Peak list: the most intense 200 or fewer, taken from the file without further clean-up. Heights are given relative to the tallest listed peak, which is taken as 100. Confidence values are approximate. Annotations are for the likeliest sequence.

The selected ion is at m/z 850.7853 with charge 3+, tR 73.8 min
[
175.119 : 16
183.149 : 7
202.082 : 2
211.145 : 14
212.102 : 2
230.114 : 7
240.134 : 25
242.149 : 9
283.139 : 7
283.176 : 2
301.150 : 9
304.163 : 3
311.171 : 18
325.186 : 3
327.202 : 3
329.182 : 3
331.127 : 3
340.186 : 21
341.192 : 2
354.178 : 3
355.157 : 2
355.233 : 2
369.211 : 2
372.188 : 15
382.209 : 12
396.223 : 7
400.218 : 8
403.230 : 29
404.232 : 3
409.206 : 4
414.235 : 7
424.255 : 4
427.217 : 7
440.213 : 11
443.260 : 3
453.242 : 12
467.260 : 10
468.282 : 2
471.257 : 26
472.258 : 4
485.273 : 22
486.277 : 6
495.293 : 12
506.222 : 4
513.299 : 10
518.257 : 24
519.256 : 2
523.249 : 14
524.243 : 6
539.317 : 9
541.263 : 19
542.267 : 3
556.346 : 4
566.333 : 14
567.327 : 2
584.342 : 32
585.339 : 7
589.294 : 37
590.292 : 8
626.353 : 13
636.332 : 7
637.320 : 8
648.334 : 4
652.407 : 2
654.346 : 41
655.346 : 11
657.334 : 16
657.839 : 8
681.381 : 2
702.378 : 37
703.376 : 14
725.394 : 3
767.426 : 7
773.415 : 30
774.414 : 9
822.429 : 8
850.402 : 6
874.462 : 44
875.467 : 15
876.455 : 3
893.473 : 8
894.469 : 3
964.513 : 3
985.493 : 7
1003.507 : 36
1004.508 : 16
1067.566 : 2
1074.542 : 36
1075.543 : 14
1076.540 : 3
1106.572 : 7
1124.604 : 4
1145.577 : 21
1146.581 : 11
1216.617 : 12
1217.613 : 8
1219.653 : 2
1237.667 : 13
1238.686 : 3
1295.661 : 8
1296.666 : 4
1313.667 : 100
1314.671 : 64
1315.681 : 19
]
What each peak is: y1 at 175.119, y2 at 304.163, y3 at 403.230, y4 at 518.257, y5 at 589.294, y6 at 702.378, y7 at 773.415, y8 at 874.462, y9 at 1003.507, y10 at 1074.542, y11 at 1145.577, y12 at 1216.617, y13 at 1313.667, y13++ at 657.334, b3 at 242.149, b4 at 329.182, b5 at 400.218, b6 at 471.257, b7 at 584.342, b12 at 1124.604, b13 at 1237.667, y9-H2O at 985.493, y13-H2O at 1295.661, y13-H2O++ at 648.334, y21-NH3++ at 1067.566, b4-H2O at 311.171, b5-H2O at 382.209, b6-H2O at 453.242, b7-H2O at 566.333, b12-H2O at 1106.572, b13-H2O at 1219.653, a6 at 443.260, a7 at 556.346, internal-LP-CO at 183.149, internal-SN at 202.082, internal-LP at 211.145, internal-AAS-H2O at 212.102, internal-AAS at 230.114, internal-PAA at 240.134, internal-AASA at 301.150, internal-NLP at 325.186, internal-ESN at 331.127, internal-PLE at 340.186, internal-NLPA at 396.223, internal-PLES at 427.217, internal-PAAAE at 440.213, internal-PLESN at 541.263, internal-PLESNL at 654.346, internal-PLE isotope at 341.192, y3 isotope at 404.232, b6 isotope at 472.258, y4 isotope at 519.256, internal-PLESN isotope at 542.267, y5 isotope at 590.292, internal-PLESNL isotope at 655.346, y13++ isotope at 657.839, y6 isotope at 703.376, y7 isotope at 774.414, y8 isotope at 875.467, y9 isotope at 1004.508, y10 isotope at 1075.543, y10 2nd isotope at 1076.540, y11 isotope at 1146.581, y12 isotope at 1217.613, y13-H2O isotope at 1296.666, y13 isotope at 1314.671, y13 2nd isotope at 1315.681
Interpretation: VAASAALPLESNLPAAAETALADVER (0.99)
Modified residues: none
Monoisotopic mass: 2549.3337 Da
Precursor mass error: +0.1 ppm
Cleavages seen: 19 of 25
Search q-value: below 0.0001
From protein: Inner membrane protein (CCNA_00072, A0A0H3C2N3)
Residues: 78-103
Species: Caulobacter vibrioides

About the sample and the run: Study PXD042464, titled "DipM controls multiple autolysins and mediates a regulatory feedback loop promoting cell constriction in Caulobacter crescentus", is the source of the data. The sample analysed here came from Caulobacter vibrioides. The study maps protein interaction partners of the cell-division regulator DipM and its autolysin targets in Caulobacter crescentus by crosslinking co-immunoprecipitation and mass spectrometry. These runs belong to the SdpA-FLAG bait experiment, in which the FLAG-tagged lytic transglycosylase SdpA is compared with an untagged SdpA control strain. The sample: strain: NA1000 derivative; material: cells; extract: anti-FLAG co-immunoprecipitation after formaldehyde crosslinking. enzyme=trypsin. Measured on Q Exactive Plus (HCD).